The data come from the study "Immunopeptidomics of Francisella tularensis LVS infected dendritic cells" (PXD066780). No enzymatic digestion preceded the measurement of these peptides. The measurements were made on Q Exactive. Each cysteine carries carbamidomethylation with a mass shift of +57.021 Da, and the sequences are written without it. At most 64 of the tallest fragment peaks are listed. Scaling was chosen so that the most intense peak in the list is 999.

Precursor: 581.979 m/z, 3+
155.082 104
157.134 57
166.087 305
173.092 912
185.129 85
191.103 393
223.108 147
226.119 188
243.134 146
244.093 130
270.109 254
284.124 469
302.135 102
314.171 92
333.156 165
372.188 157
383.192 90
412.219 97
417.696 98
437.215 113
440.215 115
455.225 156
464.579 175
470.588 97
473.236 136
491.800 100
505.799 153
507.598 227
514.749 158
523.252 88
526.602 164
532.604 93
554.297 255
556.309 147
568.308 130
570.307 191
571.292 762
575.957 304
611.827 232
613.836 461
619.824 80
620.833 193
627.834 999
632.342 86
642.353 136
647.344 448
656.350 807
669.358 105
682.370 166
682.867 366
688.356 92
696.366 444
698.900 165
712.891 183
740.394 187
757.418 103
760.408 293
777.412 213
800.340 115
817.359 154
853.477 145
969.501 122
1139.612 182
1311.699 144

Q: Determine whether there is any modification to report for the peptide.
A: No modifications to list.

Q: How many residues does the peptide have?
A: Peptide length = 18 residues.

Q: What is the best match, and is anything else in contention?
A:
- GADKTVKGPDGLTALEAT, 90%

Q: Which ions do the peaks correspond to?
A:
y2+	191.10
b3+	244.09
b4+	372.19
b5+	473.24
b8+	757.42
b10+	969.50
b12+	1139.61
b12++	570.31
b13++	620.83
b14+	1311.70
b14++	656.35
b15++	712.89
b16++	777.41
y2-H2O+	173.09
y3-H2O+	302.14
y13-NH3++	627.83
b5-H2O+	455.23
b6-H2O+	554.30
b8-NH3+	740.39
b13-H2O++	611.83
b14-H2O++	647.34
int. GP	155.08
int. AL-CO	157.13
int. AL	185.13
int. LE	243.13
int. GPD	270.11
int. ALE	314.17
int. PDGL	383.19

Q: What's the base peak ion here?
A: The peak at m/z 627.834 comes from y13-NH3++, that is, the last 13 residues (VKGPDGLTALEAT), charge 2+ after loss of ammonia.

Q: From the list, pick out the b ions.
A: b3, b4, b5, b8, b10, b12, b13, b14, b15 and b16.